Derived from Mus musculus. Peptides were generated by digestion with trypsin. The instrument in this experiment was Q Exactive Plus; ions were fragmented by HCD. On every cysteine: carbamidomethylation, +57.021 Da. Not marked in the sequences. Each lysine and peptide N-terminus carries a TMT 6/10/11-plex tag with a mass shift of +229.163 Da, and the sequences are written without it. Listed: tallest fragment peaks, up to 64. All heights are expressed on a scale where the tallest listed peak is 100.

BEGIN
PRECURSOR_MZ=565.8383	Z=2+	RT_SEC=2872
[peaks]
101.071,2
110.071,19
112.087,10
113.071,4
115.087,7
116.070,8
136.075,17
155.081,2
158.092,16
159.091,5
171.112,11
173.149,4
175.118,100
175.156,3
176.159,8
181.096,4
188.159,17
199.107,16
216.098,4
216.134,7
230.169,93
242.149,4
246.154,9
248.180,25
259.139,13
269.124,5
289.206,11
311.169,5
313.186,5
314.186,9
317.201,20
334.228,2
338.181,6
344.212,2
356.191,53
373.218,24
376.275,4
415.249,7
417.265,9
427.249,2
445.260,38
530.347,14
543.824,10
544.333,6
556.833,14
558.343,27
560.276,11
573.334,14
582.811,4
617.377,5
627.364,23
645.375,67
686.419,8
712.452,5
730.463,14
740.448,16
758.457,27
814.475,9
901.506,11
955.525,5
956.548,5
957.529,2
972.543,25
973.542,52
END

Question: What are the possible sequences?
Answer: SQISIPTR, probability 0.99

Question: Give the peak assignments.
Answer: y(1) (175.118), y(3) (373.218), y(5) (573.334), y(6) (686.419), y(7) (814.475), b(1) (317.201), b(2) (445.260), b(3) (558.343), b(4) (645.375), b(5) (758.457), y(1)-17 (158.092), y(2)-17 (259.139), y(3)-17 (356.191), b(2)-18 (427.249), b(4)-18 (627.364), b(5)-18 (740.448), a(1) (289.206), a(2) (417.265), a(3) (530.347), a(4) (617.377), a(5) (730.463), parent-18^2+ (556.833), int PT-28 (171.112), int PT-18 (181.096), int PT (199.107), int QI (242.149), Imm-Q (101.071), Imm-R-17 (112.087), cleaved tag (230.169)

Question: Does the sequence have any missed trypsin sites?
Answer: The peptide contains none.